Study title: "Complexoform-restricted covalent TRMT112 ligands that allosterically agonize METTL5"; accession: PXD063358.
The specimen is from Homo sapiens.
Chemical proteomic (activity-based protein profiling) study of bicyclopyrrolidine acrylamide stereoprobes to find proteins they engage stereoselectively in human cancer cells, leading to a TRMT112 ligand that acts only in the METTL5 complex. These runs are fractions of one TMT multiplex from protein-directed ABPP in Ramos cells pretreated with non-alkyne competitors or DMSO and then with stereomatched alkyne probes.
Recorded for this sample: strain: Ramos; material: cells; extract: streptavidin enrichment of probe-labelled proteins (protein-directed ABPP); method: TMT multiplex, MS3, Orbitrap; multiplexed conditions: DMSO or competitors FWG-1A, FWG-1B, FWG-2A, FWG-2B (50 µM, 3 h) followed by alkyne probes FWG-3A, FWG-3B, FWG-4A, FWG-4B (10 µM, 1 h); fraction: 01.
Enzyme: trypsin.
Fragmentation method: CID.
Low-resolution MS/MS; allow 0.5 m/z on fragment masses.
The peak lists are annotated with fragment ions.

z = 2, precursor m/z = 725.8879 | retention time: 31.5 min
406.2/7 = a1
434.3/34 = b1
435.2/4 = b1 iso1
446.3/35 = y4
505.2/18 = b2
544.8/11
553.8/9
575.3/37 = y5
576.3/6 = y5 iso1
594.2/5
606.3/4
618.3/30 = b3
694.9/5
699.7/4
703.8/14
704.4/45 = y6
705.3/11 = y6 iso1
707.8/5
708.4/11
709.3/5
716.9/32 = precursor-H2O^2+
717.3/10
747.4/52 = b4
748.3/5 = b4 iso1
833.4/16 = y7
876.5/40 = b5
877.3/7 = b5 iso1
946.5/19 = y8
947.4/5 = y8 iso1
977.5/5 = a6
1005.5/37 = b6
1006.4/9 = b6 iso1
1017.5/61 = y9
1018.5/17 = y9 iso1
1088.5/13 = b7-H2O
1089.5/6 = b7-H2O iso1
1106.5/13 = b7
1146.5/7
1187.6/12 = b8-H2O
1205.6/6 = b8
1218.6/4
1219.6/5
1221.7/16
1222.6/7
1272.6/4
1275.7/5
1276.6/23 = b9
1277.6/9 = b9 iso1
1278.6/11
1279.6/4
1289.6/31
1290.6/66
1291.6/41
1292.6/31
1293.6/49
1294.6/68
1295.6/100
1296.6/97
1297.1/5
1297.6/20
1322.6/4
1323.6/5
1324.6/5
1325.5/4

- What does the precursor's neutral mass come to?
  With 1.00728 as the proton mass, (m/z − 1.00728) × 2 = 1449.761 Da.

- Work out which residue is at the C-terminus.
  R = arginine.

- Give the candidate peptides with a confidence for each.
  (+304.21)-EALEEETVAR (99%)

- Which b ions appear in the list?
  b1, b2, b3, b4, b5, b6, b7, b8 and b9.

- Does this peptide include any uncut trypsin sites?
  There are none.